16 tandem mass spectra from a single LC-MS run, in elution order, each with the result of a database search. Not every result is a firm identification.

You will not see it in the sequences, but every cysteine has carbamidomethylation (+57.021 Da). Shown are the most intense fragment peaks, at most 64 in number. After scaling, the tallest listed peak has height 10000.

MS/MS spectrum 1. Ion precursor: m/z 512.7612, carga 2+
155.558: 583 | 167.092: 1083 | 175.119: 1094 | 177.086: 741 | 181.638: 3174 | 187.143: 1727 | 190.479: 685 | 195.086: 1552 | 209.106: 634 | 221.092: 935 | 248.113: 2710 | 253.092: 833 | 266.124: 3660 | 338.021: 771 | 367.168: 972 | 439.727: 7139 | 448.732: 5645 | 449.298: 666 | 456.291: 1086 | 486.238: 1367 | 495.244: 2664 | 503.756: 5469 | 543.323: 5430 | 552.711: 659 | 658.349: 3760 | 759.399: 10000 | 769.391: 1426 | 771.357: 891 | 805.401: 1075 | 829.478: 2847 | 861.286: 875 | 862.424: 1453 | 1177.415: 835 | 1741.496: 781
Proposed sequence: GAHTDSPALR [99%]
Modifications: none; Chemical formula: C42H69N15O15; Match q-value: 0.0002; Protein's organism: Saccharomyces cerevisiae; Termini: one end was not made by the enzyme; Order not fixed by the main ion series: G1-A2, P7-L9
Peak labels:
759.399,y7
439.727,y8-H2O^2
448.732,y8^2
503.756,precursor-H2O^2
543.323,y5
658.349,y6
266.124,b3
248.113,b3-H2O
175.119,y1
456.291,y4
367.168,b4

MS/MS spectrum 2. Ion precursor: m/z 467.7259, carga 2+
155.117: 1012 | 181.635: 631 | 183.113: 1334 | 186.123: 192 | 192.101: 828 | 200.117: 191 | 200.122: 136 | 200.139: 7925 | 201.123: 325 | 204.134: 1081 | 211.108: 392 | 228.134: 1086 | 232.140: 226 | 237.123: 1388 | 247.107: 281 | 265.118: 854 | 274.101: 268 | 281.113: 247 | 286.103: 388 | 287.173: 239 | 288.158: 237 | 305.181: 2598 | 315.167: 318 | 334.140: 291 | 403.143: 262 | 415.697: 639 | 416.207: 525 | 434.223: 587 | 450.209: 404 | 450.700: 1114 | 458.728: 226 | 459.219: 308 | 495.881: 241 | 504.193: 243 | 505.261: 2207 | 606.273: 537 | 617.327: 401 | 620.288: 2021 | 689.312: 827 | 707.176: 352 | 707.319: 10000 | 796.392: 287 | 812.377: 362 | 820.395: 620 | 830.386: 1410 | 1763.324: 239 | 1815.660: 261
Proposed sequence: NLSDAETGK [99%]
Modifications: none; Chemical formula: C37H63N11O17; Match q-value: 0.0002; Protein's organism: Saccharomyces cerevisiae; Termini: one end was not made by the enzyme; Order not fixed by the main ion series: G8-K9
Peak labels:
707.319,y7
200.139,a2
305.181,y3
505.261,y5
620.288,y6
183.113,internal LS-H2O
228.134,b2
204.134,y2
689.312,y7-H2O
820.395,y8
434.223,y4
211.108,b2-NH3
201.123,internal LS
315.167,b3
274.101,internal SDA
403.143,internal SDAE
287.173,a3
288.158,y3-NH3
186.123,y2-H2O

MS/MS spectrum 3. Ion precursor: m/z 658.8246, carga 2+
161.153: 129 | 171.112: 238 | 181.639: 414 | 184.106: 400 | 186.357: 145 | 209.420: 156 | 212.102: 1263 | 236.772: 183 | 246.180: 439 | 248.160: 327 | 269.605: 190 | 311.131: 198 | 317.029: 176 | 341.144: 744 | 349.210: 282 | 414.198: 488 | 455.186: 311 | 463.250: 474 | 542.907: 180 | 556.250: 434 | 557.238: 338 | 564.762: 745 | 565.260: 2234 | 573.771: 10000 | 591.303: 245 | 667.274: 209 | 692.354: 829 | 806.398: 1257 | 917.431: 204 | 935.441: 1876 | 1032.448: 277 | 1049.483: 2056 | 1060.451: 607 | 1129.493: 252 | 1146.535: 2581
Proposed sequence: AVPNENTQNTTK [99%]
Modifications: none; Chemical formula: C53H89N17O22; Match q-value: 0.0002; Protein's organism: Saccharomyces cerevisiae; Termini: one end was not made by the enzyme; Order not fixed by the main ion series: A1-V2, T11-K12
Peak labels:
573.771,y10^2
1146.535,y10
565.260,y10-NH3^2
1049.483,y9
935.441,y8
212.102,internal PN
806.398,y7
692.354,y6
564.762,y10-H2O^2
341.144,internal PNE
463.250,y4
184.106,internal PN-CO
248.160,y2
455.186,internal PNEN
349.210,y3
1032.448,y9-NH3
591.303,y5
171.112,b2
917.431,y8-H2O

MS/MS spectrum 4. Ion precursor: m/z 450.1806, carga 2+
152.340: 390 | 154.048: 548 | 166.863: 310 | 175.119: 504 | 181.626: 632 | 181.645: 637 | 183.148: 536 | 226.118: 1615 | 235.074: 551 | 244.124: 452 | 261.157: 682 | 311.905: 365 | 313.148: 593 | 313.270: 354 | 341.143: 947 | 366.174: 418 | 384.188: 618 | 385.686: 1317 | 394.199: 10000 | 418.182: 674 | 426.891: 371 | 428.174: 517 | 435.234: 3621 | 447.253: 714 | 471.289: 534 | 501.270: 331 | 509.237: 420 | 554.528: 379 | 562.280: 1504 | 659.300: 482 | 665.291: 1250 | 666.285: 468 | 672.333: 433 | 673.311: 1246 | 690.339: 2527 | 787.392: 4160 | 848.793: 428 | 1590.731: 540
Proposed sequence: unidentified

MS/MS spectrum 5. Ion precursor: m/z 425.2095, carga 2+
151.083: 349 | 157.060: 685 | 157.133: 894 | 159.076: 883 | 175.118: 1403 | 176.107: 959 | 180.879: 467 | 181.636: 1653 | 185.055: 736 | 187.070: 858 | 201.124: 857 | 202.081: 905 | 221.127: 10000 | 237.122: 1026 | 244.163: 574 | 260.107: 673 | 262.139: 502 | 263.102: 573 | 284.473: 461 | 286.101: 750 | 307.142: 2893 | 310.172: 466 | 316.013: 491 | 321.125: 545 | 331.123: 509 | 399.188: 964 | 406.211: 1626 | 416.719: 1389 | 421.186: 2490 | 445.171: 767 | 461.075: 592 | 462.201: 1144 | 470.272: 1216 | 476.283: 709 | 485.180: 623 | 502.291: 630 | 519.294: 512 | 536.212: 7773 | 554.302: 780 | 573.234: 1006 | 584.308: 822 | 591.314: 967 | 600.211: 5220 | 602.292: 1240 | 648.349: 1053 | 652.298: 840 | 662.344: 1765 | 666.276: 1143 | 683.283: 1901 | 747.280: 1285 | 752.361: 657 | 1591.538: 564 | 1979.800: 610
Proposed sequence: SNELVCK [45%]
Peak labels:
307.142,y2
406.211,y3
202.081,b2
185.055,b2-NH3
519.294,y4
331.123,b3

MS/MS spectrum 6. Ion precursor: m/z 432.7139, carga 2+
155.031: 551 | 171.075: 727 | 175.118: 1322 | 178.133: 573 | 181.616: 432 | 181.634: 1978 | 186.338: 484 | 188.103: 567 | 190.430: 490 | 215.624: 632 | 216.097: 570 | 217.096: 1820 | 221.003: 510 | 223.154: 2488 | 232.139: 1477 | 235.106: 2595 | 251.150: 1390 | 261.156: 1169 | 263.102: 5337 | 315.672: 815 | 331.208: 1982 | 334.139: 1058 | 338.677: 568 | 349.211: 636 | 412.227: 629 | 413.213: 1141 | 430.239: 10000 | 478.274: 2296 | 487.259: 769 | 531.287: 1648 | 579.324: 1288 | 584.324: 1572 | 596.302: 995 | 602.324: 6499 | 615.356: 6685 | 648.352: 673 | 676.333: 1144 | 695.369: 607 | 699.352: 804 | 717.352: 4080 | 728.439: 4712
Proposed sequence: FDATPTGR [99%]
Modifications: none; Chemical formula: C37H57N11O13; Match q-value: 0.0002; Protein's organism: Saccharomyces cerevisiae; Termini: one end was not made by the enzyme; Order not fixed by the main ion series: P5-T6
Peak labels:
430.239,y4
602.324,y6
263.102,b2
717.352,y7
235.106,a2
531.287,y5
232.139,y2
175.118,y1
413.213,y4-NH3
334.139,b3
215.624,y4^2
412.227,y4-H2O

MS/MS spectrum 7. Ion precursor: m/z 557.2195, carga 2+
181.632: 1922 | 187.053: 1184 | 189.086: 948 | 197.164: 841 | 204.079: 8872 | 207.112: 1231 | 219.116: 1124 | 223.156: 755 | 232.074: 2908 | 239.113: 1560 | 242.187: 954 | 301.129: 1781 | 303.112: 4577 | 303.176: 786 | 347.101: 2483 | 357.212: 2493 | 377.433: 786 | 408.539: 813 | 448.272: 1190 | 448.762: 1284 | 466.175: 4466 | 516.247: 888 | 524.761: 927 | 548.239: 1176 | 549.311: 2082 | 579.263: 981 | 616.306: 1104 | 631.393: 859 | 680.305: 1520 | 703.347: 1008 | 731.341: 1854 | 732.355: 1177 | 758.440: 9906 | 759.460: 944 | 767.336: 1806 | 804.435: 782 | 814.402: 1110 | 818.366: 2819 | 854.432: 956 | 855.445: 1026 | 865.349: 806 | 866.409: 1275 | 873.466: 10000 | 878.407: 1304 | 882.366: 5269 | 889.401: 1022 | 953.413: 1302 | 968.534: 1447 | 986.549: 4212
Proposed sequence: CADSTIYHM[+15.9949] [99%]
Modifications: oxidation on M9; Chemical formula: C45H68N12O17S2; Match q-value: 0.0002; Protein's organism: Saccharomyces cerevisiae; Termini: one end was not made by the enzyme; Order not fixed by the main ion series: C1-A2, H8-M9
Peak labels:
204.079,a2
882.366,y7
303.112,y2
466.175,y3
232.074,b2
818.366,y7-CH4SO
347.101,b3
767.336,y6
239.113,y2-CH4SO
680.305,y5
616.306,y5-CH4SO
889.401,y8-CH4SO
579.263,y4

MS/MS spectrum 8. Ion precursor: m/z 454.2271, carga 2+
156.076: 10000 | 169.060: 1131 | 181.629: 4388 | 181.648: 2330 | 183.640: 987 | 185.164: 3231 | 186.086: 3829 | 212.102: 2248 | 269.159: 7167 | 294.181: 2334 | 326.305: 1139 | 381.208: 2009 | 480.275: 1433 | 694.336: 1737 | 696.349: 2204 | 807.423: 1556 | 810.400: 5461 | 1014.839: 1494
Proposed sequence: PNDTVSFK [99%]
Modifications: none; Chemical formula: C40H62N10O14; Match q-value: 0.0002; Protein's organism: Saccharomyces cerevisiae; Order not fixed by the main ion series: D3-T4, F7-K8
Peak labels:
810.400,y7
294.181,y2
212.102,b2
696.349,y6
381.208,y3
480.275,y4

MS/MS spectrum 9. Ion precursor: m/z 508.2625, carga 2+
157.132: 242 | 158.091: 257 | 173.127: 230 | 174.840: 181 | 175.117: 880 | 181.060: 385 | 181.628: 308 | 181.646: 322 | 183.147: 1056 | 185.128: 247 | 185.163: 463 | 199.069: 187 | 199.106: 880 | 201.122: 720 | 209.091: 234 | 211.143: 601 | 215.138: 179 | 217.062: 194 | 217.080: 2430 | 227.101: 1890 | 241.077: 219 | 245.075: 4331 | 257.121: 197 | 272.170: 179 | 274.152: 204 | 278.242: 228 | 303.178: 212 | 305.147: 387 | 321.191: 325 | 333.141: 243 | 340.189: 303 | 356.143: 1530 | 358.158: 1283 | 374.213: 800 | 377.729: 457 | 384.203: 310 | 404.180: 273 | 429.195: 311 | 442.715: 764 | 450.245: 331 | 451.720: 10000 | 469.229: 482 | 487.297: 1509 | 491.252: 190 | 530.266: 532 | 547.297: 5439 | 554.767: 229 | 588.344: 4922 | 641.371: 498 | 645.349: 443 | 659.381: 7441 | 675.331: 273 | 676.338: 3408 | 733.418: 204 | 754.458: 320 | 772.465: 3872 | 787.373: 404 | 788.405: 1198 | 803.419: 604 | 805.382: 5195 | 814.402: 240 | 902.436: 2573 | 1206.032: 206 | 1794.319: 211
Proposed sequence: LPEEPFQR [99%]
Modifications: none; Chemical formula: C46H70N12O14; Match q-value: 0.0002; Protein's organism: Saccharomyces cerevisiae; Termini: one end was not made by the enzyme; Order not fixed by the main ion series: none
Peak labels:
451.720,y7^2
547.297,y4
805.382,y6
676.338,y5
902.436,y7
227.101,internal PE
356.143,internal PEE
183.147,a2
175.117,y1
199.106,internal PE-CO
442.715,y7-H2O^2
211.143,b2
530.266,y4-NH3
469.229,b4
787.373,y6-H2O
450.245,y3
340.189,b3
158.091,y1-NH3
209.091,internal PE-H2O
303.178,y2
274.152,y4^2

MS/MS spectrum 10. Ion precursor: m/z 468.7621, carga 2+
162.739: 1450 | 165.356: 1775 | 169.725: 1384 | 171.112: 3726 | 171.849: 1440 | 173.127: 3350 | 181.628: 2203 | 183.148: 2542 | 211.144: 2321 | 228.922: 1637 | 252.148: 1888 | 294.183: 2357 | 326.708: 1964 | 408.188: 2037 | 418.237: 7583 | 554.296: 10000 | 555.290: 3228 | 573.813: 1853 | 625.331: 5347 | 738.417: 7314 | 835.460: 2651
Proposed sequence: TPLAPYFK [99%]
Modifications: none; Chemical formula: C47H69N9O11; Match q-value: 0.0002; Protein's organism: Saccharomyces cerevisiae; Termini: one end was not made by the enzyme; Order not fixed by the main ion series: P5-Y6, F7-K8
Peak labels:
554.296,y4
418.237,y7^2
738.417,y6
625.331,y5
171.112,a2
835.460,y7
183.148,internal PL-CO
294.183,y2
211.144,internal PL
408.188,internal PYF

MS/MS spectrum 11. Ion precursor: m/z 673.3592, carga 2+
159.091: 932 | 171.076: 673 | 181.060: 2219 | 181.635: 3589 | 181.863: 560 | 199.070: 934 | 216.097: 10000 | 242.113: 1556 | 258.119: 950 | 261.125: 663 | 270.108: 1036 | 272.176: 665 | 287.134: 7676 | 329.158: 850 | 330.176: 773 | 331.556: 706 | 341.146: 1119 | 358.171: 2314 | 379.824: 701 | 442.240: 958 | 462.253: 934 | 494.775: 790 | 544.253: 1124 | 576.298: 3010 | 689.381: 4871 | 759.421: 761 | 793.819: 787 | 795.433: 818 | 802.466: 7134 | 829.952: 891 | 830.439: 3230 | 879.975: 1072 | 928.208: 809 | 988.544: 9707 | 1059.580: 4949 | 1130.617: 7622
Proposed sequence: SQAAWLLNDTVK [99%]
Modifications: none; Chemical formula: C60H96N16O19; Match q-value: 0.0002; Protein's organism: Saccharomyces cerevisiae; Termini: one end was not made by the enzyme; Order not fixed by the main ion series: S1-Q2, D9-K12
Peak labels:
216.097,b2
988.544,y8
287.134,b3
1130.617,y10
802.466,y7
1059.580,y9
689.381,y6
576.298,y5
358.171,b4
544.253,b5
341.146,b4-NH3
270.108,b3-NH3
199.070,b2-NH3
462.253,y4
159.091,imm(W)
329.158,internal AAW
494.775,y8^2
330.176,a4

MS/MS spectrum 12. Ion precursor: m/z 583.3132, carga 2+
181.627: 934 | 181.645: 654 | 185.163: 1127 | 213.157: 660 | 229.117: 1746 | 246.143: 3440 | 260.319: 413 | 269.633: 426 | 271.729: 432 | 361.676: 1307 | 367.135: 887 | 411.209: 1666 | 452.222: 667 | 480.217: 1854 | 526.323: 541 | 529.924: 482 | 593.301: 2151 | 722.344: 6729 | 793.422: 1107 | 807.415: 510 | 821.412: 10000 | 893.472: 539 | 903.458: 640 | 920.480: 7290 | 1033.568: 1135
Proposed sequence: HNDIIEVVLN [99%]
Modifications: none; Chemical formula: C51H84N14O17; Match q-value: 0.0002; Protein's organism: Saccharomyces cerevisiae; Termini: one end was not made by the enzyme; Order not fixed by the main ion series: H1-D3
Peak labels:
821.412,b7
920.480,b8
722.344,b6
246.143,y2
593.301,b5
480.217,b4
229.117,y2-NH3
411.209,b7^2
361.676,b6^2
1033.568,b9
185.163,internal VL-CO
793.422,a7
367.135,b3
452.222,a4
213.157,internal VL
903.458,b8-NH3

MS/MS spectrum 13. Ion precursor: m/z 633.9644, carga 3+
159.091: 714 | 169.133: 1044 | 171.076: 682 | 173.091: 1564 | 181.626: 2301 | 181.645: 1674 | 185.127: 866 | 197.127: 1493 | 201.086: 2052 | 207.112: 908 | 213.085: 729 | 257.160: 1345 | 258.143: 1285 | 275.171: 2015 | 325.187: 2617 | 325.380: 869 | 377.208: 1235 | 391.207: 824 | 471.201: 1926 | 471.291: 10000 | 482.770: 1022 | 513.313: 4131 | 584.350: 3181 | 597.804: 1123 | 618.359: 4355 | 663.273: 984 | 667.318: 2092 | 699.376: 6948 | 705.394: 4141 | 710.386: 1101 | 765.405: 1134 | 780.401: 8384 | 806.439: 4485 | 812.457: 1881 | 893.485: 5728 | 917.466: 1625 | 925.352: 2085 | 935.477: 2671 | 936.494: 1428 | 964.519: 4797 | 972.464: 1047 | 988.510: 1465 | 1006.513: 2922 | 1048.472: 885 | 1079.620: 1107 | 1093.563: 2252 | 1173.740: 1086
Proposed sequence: VM[+15.9949]ESEAFDYLDAPIQR [90%]
Modifications: oxidation on M2; Chemical formula: C83H126N20O29S; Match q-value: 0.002; Protein's organism: Saccharomyces cerevisiae; Termini: one end was not made by the enzyme; Order not fixed by the main ion series: V1-D8, P13-R16
Peak labels:
699.376,y6
513.313,y4
584.350,y5
925.352,b8
812.457,y7
257.160,y4^2

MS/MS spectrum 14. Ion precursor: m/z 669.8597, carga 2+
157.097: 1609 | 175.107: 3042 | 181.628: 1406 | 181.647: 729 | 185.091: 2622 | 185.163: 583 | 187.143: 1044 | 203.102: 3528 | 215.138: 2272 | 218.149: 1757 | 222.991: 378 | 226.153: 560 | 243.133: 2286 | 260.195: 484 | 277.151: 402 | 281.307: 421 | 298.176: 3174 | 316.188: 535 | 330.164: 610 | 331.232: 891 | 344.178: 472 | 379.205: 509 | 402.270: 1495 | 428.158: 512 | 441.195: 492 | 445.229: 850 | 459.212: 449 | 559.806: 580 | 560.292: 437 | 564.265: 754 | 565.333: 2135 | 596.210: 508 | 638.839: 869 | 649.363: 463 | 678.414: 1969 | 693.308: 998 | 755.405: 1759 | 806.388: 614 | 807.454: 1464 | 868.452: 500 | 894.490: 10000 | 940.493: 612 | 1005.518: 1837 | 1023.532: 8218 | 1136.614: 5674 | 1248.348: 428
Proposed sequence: TTLESELYAIAK [99%]
Modifications: none; Chemical formula: C60H99N13O21; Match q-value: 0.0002; Protein's organism: Saccharomyces cerevisiae; Termini: one end was not made by the enzyme; Order not fixed by the main ion series: A11-K12
Peak labels:
894.490,y8
1023.532,y9
1136.614,y10
203.102,b2
298.176,b3-H2O
175.107,a2
185.091,b2-H2O
243.133,internal LE
215.138,internal TL
565.333,y5
678.414,y6
1005.518,y9-H2O
218.149,y2
402.270,y4
807.454,y7
187.143,internal TL-CO
331.232,y3
445.229,b4
330.164,internal LES
559.806,y10-H2O^2
316.188,b3
344.178,internal TLE
277.151,internal LY

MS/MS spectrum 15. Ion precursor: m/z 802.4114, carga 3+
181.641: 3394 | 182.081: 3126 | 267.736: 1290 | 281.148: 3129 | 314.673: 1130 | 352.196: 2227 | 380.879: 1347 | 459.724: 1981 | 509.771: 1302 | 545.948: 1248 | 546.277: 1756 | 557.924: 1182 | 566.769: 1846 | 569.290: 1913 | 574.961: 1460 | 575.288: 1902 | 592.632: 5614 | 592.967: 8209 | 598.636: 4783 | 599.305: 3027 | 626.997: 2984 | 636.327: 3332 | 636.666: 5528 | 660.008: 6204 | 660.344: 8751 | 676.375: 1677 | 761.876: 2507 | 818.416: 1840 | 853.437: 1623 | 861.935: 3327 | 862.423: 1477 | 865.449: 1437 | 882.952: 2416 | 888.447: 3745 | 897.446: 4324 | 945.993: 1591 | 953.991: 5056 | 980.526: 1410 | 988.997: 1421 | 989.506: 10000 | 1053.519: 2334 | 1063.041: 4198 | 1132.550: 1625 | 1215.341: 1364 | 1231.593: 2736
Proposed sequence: TLHSVNEHVDVPGHLSAIAFVY [99%]
Modifications: none; Chemical formula: C110H165N29O32; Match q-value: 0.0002; Protein's organism: Saccharomyces cerevisiae; Termini: one end was not made by the enzyme; Order not fixed by the main ion series: T1-H3, S4-H8, V9-D10, P12-H14
Peak labels:
989.506,b19^2
953.991,b18^2
897.446,b17^2
1063.041,b20^2
888.447,b17-H2O^2
861.935,b16^2
281.148,y2
182.081,y1
1231.593,b11
761.876,b14^2
352.196,b3
459.724,b8^2
566.769,b10^2
818.416,b15^2
1132.550,b10

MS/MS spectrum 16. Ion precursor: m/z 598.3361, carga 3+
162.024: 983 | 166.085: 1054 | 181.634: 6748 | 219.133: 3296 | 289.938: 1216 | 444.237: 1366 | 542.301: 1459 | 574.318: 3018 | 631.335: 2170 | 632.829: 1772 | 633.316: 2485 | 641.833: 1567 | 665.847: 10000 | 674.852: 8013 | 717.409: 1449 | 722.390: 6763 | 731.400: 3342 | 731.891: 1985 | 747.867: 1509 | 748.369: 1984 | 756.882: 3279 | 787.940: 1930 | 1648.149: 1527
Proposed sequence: KPVDLHTVWANSIILS [90%]
Modifications: none; Chemical formula: C83H133N21O23; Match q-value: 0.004; Protein's organism: Saccharomyces cerevisiae; Termini: one end was not made by the enzyme; Order not fixed by the main ion series: K1-W9, L15-S16
Peak labels:
665.847,b12-H2O^2
674.852,b12^2
722.390,b13-H2O^2
731.400,b13^2
219.133,y2
574.318,b10^2
631.335,b11^2
787.940,b14^2
717.409,y7

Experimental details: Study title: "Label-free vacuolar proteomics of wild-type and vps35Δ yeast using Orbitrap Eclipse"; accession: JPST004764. organism=Saccharomyces cerevisiae. Sample details: strain: BY4741; material: isolated vacuoles; genotype: wild type; time: stationary phase. Protease for the digest: trypsin. The mass spectrometer used was Orbitrap Eclipse, with HCD as the fragmentation method.